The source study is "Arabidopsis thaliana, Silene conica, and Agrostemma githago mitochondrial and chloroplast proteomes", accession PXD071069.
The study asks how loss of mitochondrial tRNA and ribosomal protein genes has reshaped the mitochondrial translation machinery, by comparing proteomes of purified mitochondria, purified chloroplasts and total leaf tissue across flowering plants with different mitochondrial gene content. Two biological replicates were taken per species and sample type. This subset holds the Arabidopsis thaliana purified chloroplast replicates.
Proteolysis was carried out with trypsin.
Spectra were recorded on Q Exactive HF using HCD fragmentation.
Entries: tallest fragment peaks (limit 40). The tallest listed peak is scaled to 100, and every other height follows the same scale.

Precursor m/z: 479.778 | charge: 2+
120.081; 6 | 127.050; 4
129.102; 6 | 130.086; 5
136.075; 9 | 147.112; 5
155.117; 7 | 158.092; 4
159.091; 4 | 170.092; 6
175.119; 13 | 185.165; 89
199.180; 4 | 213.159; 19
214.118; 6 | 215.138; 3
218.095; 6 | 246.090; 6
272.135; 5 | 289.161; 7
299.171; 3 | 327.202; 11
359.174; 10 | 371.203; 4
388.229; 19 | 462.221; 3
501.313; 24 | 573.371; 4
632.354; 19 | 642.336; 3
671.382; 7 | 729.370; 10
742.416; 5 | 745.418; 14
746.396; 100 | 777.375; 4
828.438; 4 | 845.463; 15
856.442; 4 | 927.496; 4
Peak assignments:
- 175.119: y1
- 289.161: y2
- 388.229: y3
- 501.313: y4
- 632.354: y5
- 746.396: y6
- 845.463: y7
- 213.159: b2
- 327.202: b3
- 158.092: y1-NH3
- 272.135: y2-NH3
- 371.203: y3-NH3
- 729.370: y6-NH3
- 828.438: y7-NH3
- 185.165: a2
- 214.118: internal-VN
- 218.095: internal-NM-CO
- 246.090: internal-NM
- 359.174: internal-NML
Rank 1: LVNMLVNR [0.99]
Modifications: none
Theoretical neutral mass: 957.5430 Da
Matched intensity: 77%
Backbone bonds with an ion: 7 of 7
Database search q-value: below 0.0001
Observed mass: 957.541 Da